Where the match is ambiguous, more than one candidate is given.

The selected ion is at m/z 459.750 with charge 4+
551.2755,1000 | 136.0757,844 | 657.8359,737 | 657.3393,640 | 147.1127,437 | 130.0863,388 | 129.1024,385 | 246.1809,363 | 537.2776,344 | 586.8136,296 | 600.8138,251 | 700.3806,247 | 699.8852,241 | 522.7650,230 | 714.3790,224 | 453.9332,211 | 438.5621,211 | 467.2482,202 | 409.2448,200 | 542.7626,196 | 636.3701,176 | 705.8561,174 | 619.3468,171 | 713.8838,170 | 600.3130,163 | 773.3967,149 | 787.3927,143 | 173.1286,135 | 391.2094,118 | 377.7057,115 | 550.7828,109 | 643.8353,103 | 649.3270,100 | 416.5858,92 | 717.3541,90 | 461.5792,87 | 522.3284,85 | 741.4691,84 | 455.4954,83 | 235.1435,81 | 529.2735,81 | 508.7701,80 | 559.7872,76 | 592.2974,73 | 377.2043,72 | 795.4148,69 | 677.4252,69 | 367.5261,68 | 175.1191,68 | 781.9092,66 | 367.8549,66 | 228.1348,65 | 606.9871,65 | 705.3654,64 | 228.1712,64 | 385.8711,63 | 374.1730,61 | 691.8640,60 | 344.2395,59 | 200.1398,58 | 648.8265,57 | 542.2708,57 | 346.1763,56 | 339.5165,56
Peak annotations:
mz,ion
147.11,y1
246.18,y2
409.24,y3
522.33,y4
636.37,y5
377.20,b6^2
522.77,b8^2
551.28,b9^2
367.85,b9^3
600.81,b10^2
657.84,b11^2
714.38,b12^2
129.10,y1-H2O
130.09,y1-NH3
228.17,y2-H2O
619.35,y5-NH3
542.27,b9-H2O^2
542.76,b9-NH3^2
592.30,b10-NH3^2
648.83,b11-H2O^2
705.37,b12-H2O^2
705.86,b12-NH3^2
787.39,b13-NH3^2
455.50,precursor-NH3^4
200.14,internal-NL-CO
228.13,internal-NL
136.08,imm. Y
Putative peptide: [-17.0265]-QDRITRYQGVNLYVK
Est. probability: 0.99
Other candidates: none
Modifications: cyclisation to pyroglutamate on the N-terminus | Monoisotopic mass: 1834.9690 Da | Explained intensity: 57% | Backbone bonds with an ion: 8 of 14 | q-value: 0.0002 | Measured neutral mass: 1834.971 Da

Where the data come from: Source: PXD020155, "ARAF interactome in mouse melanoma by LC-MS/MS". Organism of origin: Mus musculus. The sample: strain: NRAS-mutated mouse melanoma cells; material: cultured melanoma cells; medium: HAM F-12 with 10% fetal bovine serum; extract: anti-ARAF immunoprecipitation, on-bead tryptic digest. Digestion was done with trypsin. Instrument: Q Exactive HF-X; fragmentation: HCD.